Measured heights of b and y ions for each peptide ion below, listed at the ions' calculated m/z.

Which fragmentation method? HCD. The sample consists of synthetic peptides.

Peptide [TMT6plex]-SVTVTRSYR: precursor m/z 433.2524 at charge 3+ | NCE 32
175.119 316 y_1
291.161 31 y_4++
317.202 122 b_1
338.182 82 y_2
341.685 61 y_5++
391.219 31 y_6++
416.271 550 b_2
425.214 387 y_3
437.271 153 b_6++
441.743 82 y_7++
480.787 102 b_7++
491.277 122 y_8++
517.318 999 b_3
562.319 245 b_8++
616.387 285 b_4
682.363 41 y_5
717.434 82 b_5
882.479 31 y_7

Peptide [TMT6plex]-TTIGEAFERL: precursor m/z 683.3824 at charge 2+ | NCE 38
132.102 60 y_1
288.203 559 y_2
331.218 529 b_1
417.246 50 y_3
432.266 470 b_2
545.350 360 b_3
564.314 60 y_4
602.371 320 b_4
617.835 549 b_9++
635.351 589 y_5
731.414 959 b_5
764.394 60 y_6
802.451 999 b_6
821.415 460 y_7
934.499 260 y_8
949.519 360 b_7
1035.547 450 y_9
1078.562 330 b_8

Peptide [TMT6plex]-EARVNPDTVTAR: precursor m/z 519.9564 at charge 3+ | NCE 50
175.119 999 y_1
246.156 170 y_2
293.679 210 b_3++
343.213 20 b_4++
347.204 220 y_3
359.213 509 b_1
380.203 10 y_7++
400.235 300 b_5++
430.250 340 b_2
446.272 140 y_4
448.761 50 b_6++
506.275 939 b_7++
547.320 569 y_5
556.799 120 b_8++
586.351 30 b_3
600.328 50 y_11++
606.333 20 b_9++
662.347 190 y_6
685.419 40 b_4
692.375 10 b_11++
759.400 260 y_7
799.462 30 b_5
873.442 70 y_8
972.511 60 y_9
1011.542 100 b_7
1112.590 30 b_8

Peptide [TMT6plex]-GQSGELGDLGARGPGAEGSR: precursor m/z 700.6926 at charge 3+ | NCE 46
175.119 899 y_1
262.151 90 y_2
287.192 400 b_1
319.172 849 y_3
337.167 90 y_7++
365.678 20 y_8++
415.250 430 b_2
443.728 30 y_9++
448.215 150 y_4
479.247 50 y_10++
502.282 270 b_3
507.757 40 y_11++
519.252 90 y_5
559.304 380 b_4
564.299 909 y_12++
576.274 180 y_6
621.813 30 y_13++
650.324 30 y_14++
673.326 330 y_7
685.865 40 b_12++
688.346 999 b_5
706.866 50 y_15++
730.348 649 y_8
771.387 10 y_16++
791.413 40 b_15++
799.898 20 y_17++
801.430 90 b_6
826.931 20 b_16++
843.414 30 y_18++
858.452 90 b_7
891.453 20 b_17++
957.486 20 y_10
963.479 30 b_19++
973.479 470 b_8
1086.563 40 b_9
1143.584 50 b_10
1214.621 10 b_11

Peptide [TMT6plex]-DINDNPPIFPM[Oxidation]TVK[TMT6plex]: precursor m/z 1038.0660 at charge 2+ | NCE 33
345.197 250 b_1
376.276 350 y_1
458.281 150 b_2
475.344 130 y_2
572.324 140 b_3
576.392 110 y_3
589.346 60 y_8++
637.873 140 y_9++
687.351 999 b_4
723.427 10 y_4
801.394 819 b_5
820.480 290 y_5
898.447 190 b_6
967.548 90 y_6
995.500 20 b_7
1108.584 130 b_8
1177.685 60 y_8
1255.652 150 b_9
1274.738 140 y_9
1388.781 50 y_10

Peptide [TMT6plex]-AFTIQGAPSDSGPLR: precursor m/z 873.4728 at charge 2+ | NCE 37
175.119 210 y_1
301.207 390 b_1
385.256 30 y_3
442.277 70 y_4
448.276 280 b_2
529.309 999 y_5
549.323 430 b_3
662.407 190 b_4
731.368 10 y_7
790.466 180 b_5
828.421 180 y_8
847.488 210 b_6
899.458 60 y_9
918.525 230 b_7
956.480 210 y_10
1084.538 130 y_11
1102.609 10 b_9
1197.622 100 y_12
1217.636 90 b_10
1298.670 120 y_13
1304.668 10 b_11
1361.690 30 b_12
1445.738 100 y_14
1571.827 30 b_14

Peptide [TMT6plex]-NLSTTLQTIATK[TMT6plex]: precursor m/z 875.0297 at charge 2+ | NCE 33
344.213 779 b_1
376.276 699 y_1
457.297 739 b_2
477.323 739 y_2
544.329 500 b_3
548.361 999 y_3
645.377 350 b_4
661.445 380 y_4
746.425 519 b_5
762.492 539 y_5
859.509 390 b_6
890.551 509 y_6
987.567 490 b_7
1003.635 270 y_7
1088.615 320 b_8
1104.683 250 y_8
1201.699 250 b_9
1205.730 230 y_9
1272.736 200 b_10
1292.762 400 y_10
1373.784 90 b_11
1405.846 120 y_11